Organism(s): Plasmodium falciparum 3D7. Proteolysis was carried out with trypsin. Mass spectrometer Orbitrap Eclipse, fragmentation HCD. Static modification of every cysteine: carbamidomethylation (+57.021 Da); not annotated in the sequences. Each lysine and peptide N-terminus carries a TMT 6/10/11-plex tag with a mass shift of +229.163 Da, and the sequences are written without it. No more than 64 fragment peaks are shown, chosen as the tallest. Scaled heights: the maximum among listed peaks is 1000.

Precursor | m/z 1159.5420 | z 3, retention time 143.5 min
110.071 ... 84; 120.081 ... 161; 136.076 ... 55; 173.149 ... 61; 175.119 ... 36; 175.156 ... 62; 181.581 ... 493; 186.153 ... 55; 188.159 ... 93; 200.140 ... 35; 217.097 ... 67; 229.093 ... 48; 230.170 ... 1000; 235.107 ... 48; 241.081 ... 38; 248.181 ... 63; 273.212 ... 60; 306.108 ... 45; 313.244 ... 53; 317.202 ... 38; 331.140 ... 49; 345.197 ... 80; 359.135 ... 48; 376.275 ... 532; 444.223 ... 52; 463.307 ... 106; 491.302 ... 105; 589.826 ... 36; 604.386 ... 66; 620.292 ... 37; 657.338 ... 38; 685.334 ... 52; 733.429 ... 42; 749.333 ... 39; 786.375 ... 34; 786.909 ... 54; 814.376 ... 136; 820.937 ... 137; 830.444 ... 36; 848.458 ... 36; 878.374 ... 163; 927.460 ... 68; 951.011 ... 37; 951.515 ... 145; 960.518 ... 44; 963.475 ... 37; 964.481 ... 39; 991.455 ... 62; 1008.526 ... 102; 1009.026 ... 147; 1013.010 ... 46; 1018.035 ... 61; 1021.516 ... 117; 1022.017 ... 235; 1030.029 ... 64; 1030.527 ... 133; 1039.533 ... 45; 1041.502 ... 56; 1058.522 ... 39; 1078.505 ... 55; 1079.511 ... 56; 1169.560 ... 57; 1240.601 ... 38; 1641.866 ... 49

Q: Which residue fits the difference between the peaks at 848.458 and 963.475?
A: A difference of 115.017 is observed; it matches aspartate (D), residue mass 115.027.

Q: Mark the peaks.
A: 376.275 -> y1 +K | 491.302 -> y2 +D | 604.386 -> y3 +I | 733.429 -> y4 +E | 848.458 -> y5 +D | 963.475 -> y6 +D | 1078.505 -> y7 +D | 345.197 -> b1 +D | 620.292 -> b3 +M(ox)Q | 749.333 -> b4 +E | 878.374 -> b5 +E | 991.455 -> b6 +I | 830.444 -> y5-H2O | 685.334 -> b4-CH4SO | 814.376 -> b5-CH4SO | 927.460 -> b6-CH4SO | 1041.502 -> b7-CH4SO | 1169.560 -> b8-CH4SO | 1240.601 -> b9-CH4SO | 317.202 -> a1 | 120.081 -> imm(F) | 230.170 -> intact tag | 964.481 -> y6 isotope | 1079.511 -> y7 isotope

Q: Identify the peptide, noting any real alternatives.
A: DM(ox)QEEINQALS(ph)FNLINNVDDDEIDK
Probability: 0.99